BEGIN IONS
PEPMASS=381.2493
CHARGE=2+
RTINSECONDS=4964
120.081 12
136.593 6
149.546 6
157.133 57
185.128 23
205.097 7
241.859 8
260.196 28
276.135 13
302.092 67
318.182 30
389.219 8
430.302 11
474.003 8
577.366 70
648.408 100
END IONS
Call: IAFGLIK (very high, 98%)
PTMs: none | Calculated monoisotopic mass: 760.4847 Da | Bond coverage: 5 of 6 | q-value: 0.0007 | Protein's organism: Liquorilactobacillus hordei | Neutral mass: 760.484 Da | Residues the ladder does not order: I6-K7
What each peak is: 260.196 (y_2) | 430.302 (y_4) | 577.366 (y_5) | 648.408 (y_6) | 185.128 (b_2) | 389.219 (b_4) | 157.133 (a_2) | 205.097 (internal-FG) | 276.135 (internal-AFG) | 318.182 (internal-FGL) | 120.081 (imm F)

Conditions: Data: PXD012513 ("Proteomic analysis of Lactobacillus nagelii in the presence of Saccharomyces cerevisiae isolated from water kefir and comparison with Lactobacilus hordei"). Label-free proteomics of water kefir lactic acid bacteria (Lactobacillus nagelii and Lactobacillus hordei) grown alone or in co-culture with Saccharomyces cerevisiae, to predict metabolic exchange between bacteria and yeast. Cultures were grown in water kefir medium for 10 h in triplicate; this dataset holds a single-culture L. hordei run. Sample conditions: organism: Liquorilactobacillus hordei; strain: TMW 1.1822; material: whole culture cells; treatment: none (single culture); time: 10 hour; medium: water kefir medium. The digesting enzyme was trypsin. The mass spectrometer used was Q Exactive HF, with HCD as the fragmentation method.